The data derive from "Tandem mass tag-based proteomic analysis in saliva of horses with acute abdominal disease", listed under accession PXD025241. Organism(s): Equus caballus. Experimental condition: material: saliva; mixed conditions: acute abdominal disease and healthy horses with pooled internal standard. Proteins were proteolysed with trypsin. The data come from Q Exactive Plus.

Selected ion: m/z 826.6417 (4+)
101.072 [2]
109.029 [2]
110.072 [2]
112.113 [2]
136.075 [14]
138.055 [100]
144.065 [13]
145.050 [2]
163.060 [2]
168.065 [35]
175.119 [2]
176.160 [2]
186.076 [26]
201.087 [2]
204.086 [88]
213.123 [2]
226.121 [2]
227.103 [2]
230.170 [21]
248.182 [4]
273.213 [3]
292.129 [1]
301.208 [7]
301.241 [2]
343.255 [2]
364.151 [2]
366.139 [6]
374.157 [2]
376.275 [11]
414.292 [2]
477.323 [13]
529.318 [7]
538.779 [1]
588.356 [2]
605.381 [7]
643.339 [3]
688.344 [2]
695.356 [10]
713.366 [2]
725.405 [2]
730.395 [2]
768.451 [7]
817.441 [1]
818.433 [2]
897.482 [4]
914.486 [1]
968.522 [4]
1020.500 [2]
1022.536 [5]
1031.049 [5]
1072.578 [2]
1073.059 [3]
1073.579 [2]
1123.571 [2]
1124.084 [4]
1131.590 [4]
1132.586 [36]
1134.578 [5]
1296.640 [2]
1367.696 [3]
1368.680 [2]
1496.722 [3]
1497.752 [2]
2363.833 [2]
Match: [+229.1629]-ALDNSSLYAEYQTK[+229.1629], glycosylated (about 1241 Da of glycan, composition uncertain), taking the precursor as the M+1 isotope peak [high, 90%]
Observed mass: 3302.538 Da
Fragment annotation: y1 at 376.275 | y2 at 477.323 | y3 at 605.381 | y4 at 768.451 | y5 at 897.482 | y6 at 968.522 | y7 at 1131.590 | b1 at 301.208 | b2 at 414.292 | b3 at 529.318 | b5 at 730.395 | y3-NH3 at 588.356 | b5-NH3 at 713.366 | a1 at 273.213 | HexNAc fragment oxonium at 138.055 | HexNAc fragment oxonium at 144.065 | HexNAc-2H2O oxonium at 168.065 | HexNAc-H2O oxonium at 186.076 | HexNAc oxonium at 204.086 | HexHexNAc oxonium at 366.139 | Y0++ at 1031.049 | Y1++ at 1132.586 | int. AE at 201.087 | int. YQ at 292.129 | int. YAE at 364.151 | immonium Q at 101.072 | immonium Y at 136.075 | whole tag at 230.170